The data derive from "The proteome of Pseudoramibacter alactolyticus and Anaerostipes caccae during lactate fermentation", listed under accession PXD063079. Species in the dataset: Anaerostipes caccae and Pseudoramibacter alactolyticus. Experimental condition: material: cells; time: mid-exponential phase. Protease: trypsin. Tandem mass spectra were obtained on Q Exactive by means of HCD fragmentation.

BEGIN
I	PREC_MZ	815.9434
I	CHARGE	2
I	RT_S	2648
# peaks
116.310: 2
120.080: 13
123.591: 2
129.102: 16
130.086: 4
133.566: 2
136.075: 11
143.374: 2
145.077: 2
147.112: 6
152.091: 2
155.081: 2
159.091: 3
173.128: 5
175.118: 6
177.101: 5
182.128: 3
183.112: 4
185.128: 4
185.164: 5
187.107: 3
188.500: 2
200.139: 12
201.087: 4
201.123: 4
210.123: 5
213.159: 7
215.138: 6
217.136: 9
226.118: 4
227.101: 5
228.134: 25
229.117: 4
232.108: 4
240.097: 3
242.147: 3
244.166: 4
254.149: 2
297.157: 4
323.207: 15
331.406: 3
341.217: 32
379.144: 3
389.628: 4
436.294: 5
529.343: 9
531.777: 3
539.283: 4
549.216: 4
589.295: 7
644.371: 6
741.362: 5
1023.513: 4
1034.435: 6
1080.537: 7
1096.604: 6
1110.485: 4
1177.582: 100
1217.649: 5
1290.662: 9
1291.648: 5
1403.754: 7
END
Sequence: QVLIPGYTDDVAALR (99%)
PTMs: none | Precursor error: -0.2 ppm | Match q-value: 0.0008 | Protein: Pyruvate formate-lyase-activating enzyme (pflA, E6MHQ7) | Protein positions: 171-185 | Protein's organism: Pseudoramibacter alactolyticus
Peak identities: 136.08 (Imm-Y) | 155.08 (int. PG) | 175.12 (y1) | 185.13 (int. AL) | 185.16 (int. VL-CO) | 200.14 (a2) | 210.12 (b2-H2O) | 213.16 (int. VL) | 228.13 (b2) | 242.15 (int. VAA) | 323.21 (b3-H2O) | 341.22 (b3) | 436.29 (b4-H2O) | 529.34 (y5) | 589.30 (y11²⁺) | 644.37 (y6) | 1023.51 (y9) | 1080.54 (y10) | 1177.58 (y11) | 1290.66 (y12) | 1403.75 (y13)